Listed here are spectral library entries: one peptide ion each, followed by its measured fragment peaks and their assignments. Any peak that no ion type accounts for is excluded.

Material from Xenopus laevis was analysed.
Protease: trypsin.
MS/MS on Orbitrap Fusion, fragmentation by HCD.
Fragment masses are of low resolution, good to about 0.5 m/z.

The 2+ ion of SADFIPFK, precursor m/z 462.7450
391.23|999 <y3>
131.09|917 <a2>
129.05|727 <y1-H2O>
147.07|651 <y1>
120.17|515 <F immonium>
159.05|446 <b2>
294.22|445 <y2>
392.18|299 <y3 13C>
274.04|201 <b3>
766.36|180 <y6>
Probability: 0.98